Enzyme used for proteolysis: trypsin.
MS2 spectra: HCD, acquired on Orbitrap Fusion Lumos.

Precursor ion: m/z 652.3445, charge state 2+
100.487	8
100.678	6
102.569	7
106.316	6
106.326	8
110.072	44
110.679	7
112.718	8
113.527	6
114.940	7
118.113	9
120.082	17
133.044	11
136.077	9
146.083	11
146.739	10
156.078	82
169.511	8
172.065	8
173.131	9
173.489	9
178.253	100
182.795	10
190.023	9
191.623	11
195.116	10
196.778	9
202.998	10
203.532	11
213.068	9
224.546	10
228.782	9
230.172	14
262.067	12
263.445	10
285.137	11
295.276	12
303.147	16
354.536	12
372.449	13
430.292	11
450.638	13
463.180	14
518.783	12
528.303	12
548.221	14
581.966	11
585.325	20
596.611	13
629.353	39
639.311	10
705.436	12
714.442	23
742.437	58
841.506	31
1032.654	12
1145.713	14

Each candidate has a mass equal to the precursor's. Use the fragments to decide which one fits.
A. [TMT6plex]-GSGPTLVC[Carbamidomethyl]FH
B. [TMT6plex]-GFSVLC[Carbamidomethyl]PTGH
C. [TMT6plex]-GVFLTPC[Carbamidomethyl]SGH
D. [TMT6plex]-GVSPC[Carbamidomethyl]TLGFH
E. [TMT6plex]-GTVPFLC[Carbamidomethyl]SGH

A, which is [TMT6plex]-GSGPTLVC[Carbamidomethyl]FH.

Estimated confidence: firm, 99%
Matched peaks:
110.072  immonium H
120.082  immonium F
133.044  immonium C(cam)
156.078  y1
230.172  cleaved tag
285.137  y2-H2O
303.147  y2
463.180  y3
528.303  b4
629.353  b5
714.442  a6
742.437  b6
841.506  b7